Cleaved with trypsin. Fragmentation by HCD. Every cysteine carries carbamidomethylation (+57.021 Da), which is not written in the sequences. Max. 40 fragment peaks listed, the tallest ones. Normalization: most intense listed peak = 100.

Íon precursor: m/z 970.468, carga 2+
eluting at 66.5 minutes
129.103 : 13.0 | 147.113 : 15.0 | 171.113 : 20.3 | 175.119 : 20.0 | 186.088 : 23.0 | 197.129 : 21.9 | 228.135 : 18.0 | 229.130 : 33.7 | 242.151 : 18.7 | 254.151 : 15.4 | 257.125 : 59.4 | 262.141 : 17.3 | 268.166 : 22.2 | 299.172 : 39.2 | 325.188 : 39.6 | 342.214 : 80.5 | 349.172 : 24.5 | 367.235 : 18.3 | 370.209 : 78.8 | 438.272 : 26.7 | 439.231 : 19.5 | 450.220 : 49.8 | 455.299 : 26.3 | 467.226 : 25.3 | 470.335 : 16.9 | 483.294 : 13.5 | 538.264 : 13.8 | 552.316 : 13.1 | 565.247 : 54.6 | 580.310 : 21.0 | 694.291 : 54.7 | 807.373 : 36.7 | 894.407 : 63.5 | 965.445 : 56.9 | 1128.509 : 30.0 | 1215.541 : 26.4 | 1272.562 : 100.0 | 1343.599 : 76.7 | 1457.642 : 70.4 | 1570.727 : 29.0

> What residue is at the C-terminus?
K, lysine.

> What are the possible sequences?
LGAGALNAGSYASLEDTSDK
Certainty: secure
Alternatives: none close

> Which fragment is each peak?
y1-H2O (129.103), y1 (147.113), b2 (171.113), int(NA) (186.088), int(LN) (228.135), b3 (242.151), int(GAGA) (257.125), y2 (262.141), b4 (299.172), a5 (342.214), y3 (349.172), b5 (370.209), y4 (450.220), a6 (455.299), b6 (483.294), y5 (565.247), b7-NH3 (580.310), y6 (694.291), y7 (807.373), y8 (894.407), y9 (965.445), y10 (1128.509), y11 (1215.541), y12 (1272.562), y13 (1343.599), y14 (1457.642), y15 (1570.727)

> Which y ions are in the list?
y1, y2, y3, y4, y5, y6, y7, y8, y9, y10, y11, y12, y13, y14 and y15.